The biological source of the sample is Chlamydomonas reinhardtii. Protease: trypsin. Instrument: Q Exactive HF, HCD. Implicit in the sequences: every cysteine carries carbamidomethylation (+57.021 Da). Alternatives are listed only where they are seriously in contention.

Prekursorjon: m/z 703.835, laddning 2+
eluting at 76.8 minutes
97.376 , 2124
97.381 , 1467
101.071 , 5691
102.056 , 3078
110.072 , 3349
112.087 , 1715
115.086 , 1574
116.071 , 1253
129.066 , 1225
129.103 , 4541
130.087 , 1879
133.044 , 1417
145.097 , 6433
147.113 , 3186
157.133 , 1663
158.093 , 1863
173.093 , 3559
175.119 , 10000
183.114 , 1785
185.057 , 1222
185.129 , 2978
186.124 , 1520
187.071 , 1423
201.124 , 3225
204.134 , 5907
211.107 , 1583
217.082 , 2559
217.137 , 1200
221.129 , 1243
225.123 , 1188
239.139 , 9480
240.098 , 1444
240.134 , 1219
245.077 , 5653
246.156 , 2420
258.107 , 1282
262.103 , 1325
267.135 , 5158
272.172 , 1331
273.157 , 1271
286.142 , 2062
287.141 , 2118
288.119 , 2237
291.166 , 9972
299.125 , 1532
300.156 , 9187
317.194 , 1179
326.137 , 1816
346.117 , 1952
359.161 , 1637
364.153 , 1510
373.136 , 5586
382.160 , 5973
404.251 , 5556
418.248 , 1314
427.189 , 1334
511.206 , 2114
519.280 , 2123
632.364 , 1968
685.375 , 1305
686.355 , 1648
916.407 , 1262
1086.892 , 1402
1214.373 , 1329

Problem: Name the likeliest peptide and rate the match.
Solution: TADACNAALDLSGK - high

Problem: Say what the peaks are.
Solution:
147.113 → y1
204.134 → y2
291.166 → y3
404.251 → y4
519.280 → y5
632.364 → y6
173.093 → b2
288.119 → b3
359.161 → b4
129.103 → y1-H2O
130.087 → y1-NH3
186.124 → y2-H2O
273.157 → y3-H2O
145.097 → a2
258.107 → internal ADA
300.156 → internal ALD
346.117 → internal ACN
133.044 → immonium C(cam)

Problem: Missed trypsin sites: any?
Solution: Zero missed sites.

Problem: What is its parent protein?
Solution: Uncharacterized protein (CHLRE_09g392867v5, A0A2K3DCH9), residues 956 to 969 (other genes whose proteins hold it: 1).